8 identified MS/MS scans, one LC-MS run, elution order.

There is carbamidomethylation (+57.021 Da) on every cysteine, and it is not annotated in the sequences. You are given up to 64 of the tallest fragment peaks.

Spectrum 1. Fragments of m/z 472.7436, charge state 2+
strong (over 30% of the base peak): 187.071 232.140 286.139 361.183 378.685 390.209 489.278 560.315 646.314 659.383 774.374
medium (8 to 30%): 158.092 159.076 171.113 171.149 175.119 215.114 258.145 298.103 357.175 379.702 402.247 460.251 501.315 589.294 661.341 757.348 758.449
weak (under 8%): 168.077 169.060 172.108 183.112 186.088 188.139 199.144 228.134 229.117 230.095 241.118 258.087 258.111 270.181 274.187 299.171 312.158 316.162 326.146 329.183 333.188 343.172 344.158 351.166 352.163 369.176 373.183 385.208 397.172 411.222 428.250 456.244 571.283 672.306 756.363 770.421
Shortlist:
#1 GIQGEVEGR, probability 99%
Elemental formula: C38H65N13O15; Calculated mass: 943.4723 Da; Cleavages seen: 7 of 8; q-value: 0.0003; Protein: P-type Cu(2+) transporter (PA3920, Q9HX93); Measured neutral mass: 943.473 Da
Ions assigned:
* 158.092 = y1-NH3
* 171.113 = b2
* 175.119 = y1
* 215.114 = y2-NH3
* 232.140 = y2
* 299.171 = b3
* 343.172 = y3-H2O
* 344.158 = y3-NH3
* 361.183 = y3
* 378.685 = y7-H2O^2+
* 460.251 = y4
* 571.283 = y5-H2O
* 589.294 = y5
* 646.314 = y6
* 756.363 = y7-H2O
* 757.348 = y7-NH3
* 774.374 = y7
Likely also present: GEVVAVGTGR [z=2] - b2 187.071, b3 286.139, y3 333.188, b4 385.208, y4 390.209, b5 456.244, y5 489.278, y6 560.315, y7 659.383, y8 758.449

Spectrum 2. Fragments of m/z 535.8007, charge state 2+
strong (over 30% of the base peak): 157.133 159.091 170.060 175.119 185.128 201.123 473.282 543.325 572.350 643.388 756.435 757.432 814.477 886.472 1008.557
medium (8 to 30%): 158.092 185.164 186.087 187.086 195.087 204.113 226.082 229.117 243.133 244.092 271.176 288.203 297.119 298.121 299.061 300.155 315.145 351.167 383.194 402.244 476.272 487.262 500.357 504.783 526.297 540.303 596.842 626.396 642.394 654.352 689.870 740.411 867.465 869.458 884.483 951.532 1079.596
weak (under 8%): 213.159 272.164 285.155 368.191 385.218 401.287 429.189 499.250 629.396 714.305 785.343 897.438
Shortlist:
#1 ALENAVANLR, probability 99%
Elemental formula: C45H79N15O15; Calculated mass: 1069.5880 Da; Cleavages seen: 8 of 9; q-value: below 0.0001; Protein: Chaperone protein ClpB (clpB, Q9HVN5); Measured neutral mass: 1069.587 Da
Ions assigned:
* 157.133 = a2
* 158.092 = y1-NH3
* 175.119 = y1
* 185.128 = b2
* 186.087 = int(NA)
* 226.082 = int(EN-H2O)
* 243.133 = int(LE)
* 244.092 = int(EN)
* 271.176 = y2-NH3
* 285.155 = int(NAV)
* 288.203 = y2
* 385.218 = y3-NH3
* 402.244 = y3
* 473.282 = y4
* 499.250 = b5
* 572.350 = y5
* 643.388 = y6
* 740.411 = y7-NH3
* 757.432 = y7
* 886.472 = y8
Likely also present: VEADIAGHGQEVLIR [z=3] - b2 229.117, b3 300.155, y3 401.287, y4 500.357, y5 629.396, y7 814.477, y8 951.532, y9 1008.557, y10 1079.596

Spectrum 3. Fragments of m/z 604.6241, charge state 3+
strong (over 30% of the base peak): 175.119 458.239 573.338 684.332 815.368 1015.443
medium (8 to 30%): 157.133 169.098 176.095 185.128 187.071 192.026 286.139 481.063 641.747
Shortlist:
#1 ERLDWDAEIPEPGER, probability 90%
Elemental formula: C78H118N22O28; Calculated mass: 1810.8486 Da; Cleavages seen: 5 of 14; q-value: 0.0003; Protein: MBL fold metallo-hydrolase (PA3614, Q9HY12); Measured neutral mass: 1810.850 Da
Ions assigned:
* 175.119 = y1
* 187.071 = int(DA)
* 458.239 = y4
* 684.332 = y6
* 815.368 = b6
* 1015.443 = b8

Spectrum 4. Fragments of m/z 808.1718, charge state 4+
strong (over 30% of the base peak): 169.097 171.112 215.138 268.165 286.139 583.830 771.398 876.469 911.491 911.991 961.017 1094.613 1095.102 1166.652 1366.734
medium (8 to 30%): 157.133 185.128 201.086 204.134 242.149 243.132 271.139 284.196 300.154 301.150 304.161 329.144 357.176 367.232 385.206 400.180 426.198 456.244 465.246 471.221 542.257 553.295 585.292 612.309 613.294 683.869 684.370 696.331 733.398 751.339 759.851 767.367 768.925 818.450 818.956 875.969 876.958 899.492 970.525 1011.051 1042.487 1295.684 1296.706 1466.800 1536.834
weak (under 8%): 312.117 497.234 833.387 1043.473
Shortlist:
#1 AAQEAAATAGAEPAVVADVAVAEPVAKPAAVEER, probability 99%
Elemental formula: C139H229N39O49; Calculated mass: 3228.6626 Da; Cleavages seen: 19 of 33; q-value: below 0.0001; Protein: Translation initiation factor IF-2 (infB, Q9HV55); Measured neutral mass: 3228.658 Da
Ions assigned:
* 169.097 = int(PA)
* 171.112 = int(AV)
* 201.086 = int(EA)
* 242.149 = int(AVA)
* 268.165 = int(PAV)
* 271.139 = b3
* 286.139 = int(VAD)
* 300.154 = int(VAE)
* 301.150 = int(ATAG)
* 304.161 = y2
* 329.144 = int(AQE)
* 357.176 = int(ADVA)
* 367.232 = int(PAVV)
* 385.206 = int(VVAD)
* 400.180 = b4
* 456.244 = y13^3+
* 471.221 = b5
* 542.257 = b6
* 553.295 = int(PAVVAD)
* 583.830 = y11^2+
* 585.292 = y5-H2O
* 613.294 = b7
* 683.869 = y13^2+
* 684.370 = y13^2+ isotope
* 696.331 = b8-H2O
* 733.398 = y14^2+
* 767.367 = b9-H2O
* 768.925 = y15^2+
* 771.398 = y7
* 818.450 = y16^2+
* 818.956 = y16^2+ isotope
* 875.969 = y17^2+
* 876.469 = y17^2+ isotope
* 899.492 = y8
* 911.491 = y18^2+
* 911.991 = y18^2+ isotope
* 961.017 = y19^2+
* 970.525 = y9
* 1042.487 = b12
* 1094.613 = y22^2+
* 1166.652 = y11
* 1295.684 = y12
* 1366.734 = y13
* 1536.834 = y15

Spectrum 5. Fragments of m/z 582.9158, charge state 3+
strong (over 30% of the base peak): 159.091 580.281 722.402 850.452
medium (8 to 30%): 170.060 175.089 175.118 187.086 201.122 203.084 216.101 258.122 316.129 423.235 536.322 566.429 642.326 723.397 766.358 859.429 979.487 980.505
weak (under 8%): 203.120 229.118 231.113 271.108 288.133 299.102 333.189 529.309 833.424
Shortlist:
#1 AMAWYDNEWGFSNR, probability 90%
Elemental formula: C79H103N21O23S; Calculated mass: 1745.7256 Da; Cleavages seen: 4 of 13; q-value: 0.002; Protein: Glyceraldehyde-3-phosphate dehydrogenase (gap, P27726); Measured neutral mass: 1745.726 Da
Ions assigned:
* 159.091 = imm(W)
* 175.089 = a2
* 175.118 = y1
* 203.084 = b2
* 258.122 = int(AW)
* 580.281 = y5
* 766.358 = y6
Likely also present: WEQWLFTR [z=2] - b2 316.129, y3 423.235, y4 536.322, y5 722.402, y6 850.452

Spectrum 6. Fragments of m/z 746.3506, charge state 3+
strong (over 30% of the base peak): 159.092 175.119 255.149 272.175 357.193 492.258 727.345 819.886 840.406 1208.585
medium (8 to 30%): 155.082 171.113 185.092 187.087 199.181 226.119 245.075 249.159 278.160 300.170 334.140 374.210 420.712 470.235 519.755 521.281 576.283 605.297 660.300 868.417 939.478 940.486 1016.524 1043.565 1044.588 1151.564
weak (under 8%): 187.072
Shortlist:
#1 WLGIEWDEGPDVGGPHGPYR, probability 90%
Elemental formula: C103H141N27O30; Calculated mass: 2236.0338 Da; Cleavages seen: 8 of 19; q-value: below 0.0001; Protein: Glutamate--tRNA ligase (gltX, Q9XCL6); Measured neutral mass: 2236.030 Da
Ions assigned:
* 155.082 = int(GP)
* 159.092 = imm(W)
* 171.113 = int(LG)
* 175.119 = y1
* 187.072 = int(EG)
* 245.075 = int(DE)
* 272.175 = a2
* 300.170 = b2
* 357.193 = b3
* 420.712 = y8^2+
* 492.258 = y4
* 576.283 = y11^2+
* 660.300 = y13-H2O^2+
* 840.406 = y8
* 939.478 = y9
* 940.486 = y9 isotope
* 1151.564 = y11
* 1208.585 = y12

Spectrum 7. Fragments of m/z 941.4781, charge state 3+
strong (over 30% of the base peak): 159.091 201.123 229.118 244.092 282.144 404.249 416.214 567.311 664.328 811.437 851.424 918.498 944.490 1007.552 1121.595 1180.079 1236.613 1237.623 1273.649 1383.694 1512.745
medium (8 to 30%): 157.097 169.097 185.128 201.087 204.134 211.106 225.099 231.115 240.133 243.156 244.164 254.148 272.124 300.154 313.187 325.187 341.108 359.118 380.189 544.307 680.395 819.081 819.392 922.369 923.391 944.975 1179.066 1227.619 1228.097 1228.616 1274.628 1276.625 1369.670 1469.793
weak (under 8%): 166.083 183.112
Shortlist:
#1 IASPPPGSDLPPGQMSSWVFNLKPGDK, probability 90%
Elemental formula: C128H196N32O38S; Calculated mass: 2821.4109 Da; Cleavages seen: 7 of 26; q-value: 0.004; Protein: Na(+)-translocating NADH-quinone reductase subunit F (nqrF, Q9HZL1); Measured neutral mass: 2821.412 Da
Ions assigned:
* 159.091 = imm(W)
* 185.128 = b2
* 244.164 = a3
* 254.148 = b3-H2O
* 282.144 = int(SPP)
* 380.189 = int(PPGQ)
* 416.214 = y4
* 544.307 = y5
* 918.498 = y8
* 944.490 = y17^2+
* 1179.066 = y22^2+
* 1227.619 = y23^2+
* 1273.649 = y11-NH3

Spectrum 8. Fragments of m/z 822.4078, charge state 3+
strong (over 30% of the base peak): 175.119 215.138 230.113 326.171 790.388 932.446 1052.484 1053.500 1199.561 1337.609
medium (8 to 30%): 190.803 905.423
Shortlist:
#1 EITQLQTTLTHFFDQVMGAER, probability 90%
Elemental formula: C108H169N29O35S; Calculated mass: 2464.2057 Da; Cleavages seen: 5 of 20; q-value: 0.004; Protein: DUF1302 domain-containing protein (PA3923, Q9HX90); Measured neutral mass: 2464.202 Da
Ions assigned:
* 175.119 = y1
* 215.138 = a2
* 230.113 = int(TQ)
* 326.171 = b3-H2O
* 790.388 = y7
* 905.423 = y8
* 932.446 = y16-NH3^2+
* 1052.484 = y9
* 1199.561 = y10

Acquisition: Organism: Pseudomonas aeruginosa PAO1. Conditions of this sample: material: cells; medium: M9 minimal medium; time: 16 h (mid-log phase). Proteins were subjected to digestion with trypsin. Run on Q Exactive.